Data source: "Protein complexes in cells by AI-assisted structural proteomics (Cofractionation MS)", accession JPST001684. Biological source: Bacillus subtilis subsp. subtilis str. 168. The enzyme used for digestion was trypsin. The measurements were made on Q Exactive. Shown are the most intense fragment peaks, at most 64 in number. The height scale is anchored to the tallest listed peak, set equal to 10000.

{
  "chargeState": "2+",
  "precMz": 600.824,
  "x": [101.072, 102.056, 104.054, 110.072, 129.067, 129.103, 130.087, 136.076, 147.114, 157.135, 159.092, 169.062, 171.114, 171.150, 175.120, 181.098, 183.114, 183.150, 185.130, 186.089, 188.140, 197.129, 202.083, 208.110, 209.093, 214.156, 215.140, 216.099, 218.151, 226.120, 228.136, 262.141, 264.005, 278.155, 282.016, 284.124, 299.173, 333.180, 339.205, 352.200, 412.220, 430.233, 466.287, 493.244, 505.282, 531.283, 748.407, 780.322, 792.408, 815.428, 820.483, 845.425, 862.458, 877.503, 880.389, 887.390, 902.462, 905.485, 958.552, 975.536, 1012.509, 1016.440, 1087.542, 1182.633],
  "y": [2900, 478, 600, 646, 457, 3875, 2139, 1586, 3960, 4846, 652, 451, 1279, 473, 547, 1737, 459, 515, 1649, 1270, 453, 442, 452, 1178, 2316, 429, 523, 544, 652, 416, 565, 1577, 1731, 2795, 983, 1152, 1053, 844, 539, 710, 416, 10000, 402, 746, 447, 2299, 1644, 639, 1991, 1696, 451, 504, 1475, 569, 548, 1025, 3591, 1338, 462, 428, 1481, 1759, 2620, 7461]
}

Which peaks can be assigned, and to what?
- a1, 101.07
- imm. M, 104.05
- y1-H2O, 129.10
- y1-NH3, 130.09
- y1, 147.11
- b2-H2O, 208.11
- b2-NH3, 209.09
- b2, 226.12
- y2, 278.16
- b3, 339.21
- b5-NH3, 493.24
- y4, 505.28
- y7, 748.41
- b8-H2O, 792.41
- y8-NH3, 845.43
- y8, 862.46
- b9-H2O, 905.49
- y9, 975.54

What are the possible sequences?
QPINGVSNIMK - firm

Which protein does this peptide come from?
Threonylcarbamoyladenosine tRNA methylthiotransferase MtaB (mtaB, P54462), residues 117 to 127.